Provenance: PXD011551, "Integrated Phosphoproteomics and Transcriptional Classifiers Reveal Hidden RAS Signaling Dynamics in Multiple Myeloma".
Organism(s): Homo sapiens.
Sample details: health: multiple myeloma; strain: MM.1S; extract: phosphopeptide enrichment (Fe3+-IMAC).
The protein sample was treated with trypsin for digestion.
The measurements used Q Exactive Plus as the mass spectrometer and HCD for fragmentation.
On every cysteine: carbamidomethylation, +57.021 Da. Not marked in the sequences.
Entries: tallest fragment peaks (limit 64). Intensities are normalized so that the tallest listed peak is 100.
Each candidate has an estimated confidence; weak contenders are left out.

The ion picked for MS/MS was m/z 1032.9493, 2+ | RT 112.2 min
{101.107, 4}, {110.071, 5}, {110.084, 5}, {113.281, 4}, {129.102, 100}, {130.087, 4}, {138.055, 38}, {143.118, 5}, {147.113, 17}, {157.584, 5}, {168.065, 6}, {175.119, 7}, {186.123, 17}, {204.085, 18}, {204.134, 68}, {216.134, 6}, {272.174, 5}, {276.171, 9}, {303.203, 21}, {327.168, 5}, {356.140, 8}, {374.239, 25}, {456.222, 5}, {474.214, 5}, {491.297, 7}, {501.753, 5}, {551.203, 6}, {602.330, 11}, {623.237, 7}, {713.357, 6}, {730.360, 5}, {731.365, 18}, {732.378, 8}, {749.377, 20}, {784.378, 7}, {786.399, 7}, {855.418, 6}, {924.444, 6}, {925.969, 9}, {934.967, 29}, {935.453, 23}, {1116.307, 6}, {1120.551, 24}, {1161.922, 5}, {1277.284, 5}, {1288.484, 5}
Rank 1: KFSKEEPVS[+79.9663]S[+79.9663]GPEEAVGK
Conf.: 98%
Calculated monoisotopic mass: 2063.8854 Da
Bond coverage: 8 of 17
Protein: Nucleolar protein 56 (NOP56, O00567)
Residues: 561-578
Ion assignments:
147.11  y1
204.13  y2
303.20  y3
374.24  y4
786.40  y8
276.17  b2
491.30  b4
749.38  b6
129.10  y1-H2O
130.09  y1-NH3
186.12  y2-H2O
855.42  y9-H3PO4
602.33  b5-H2O
731.37  b6-H2O
101.11  a1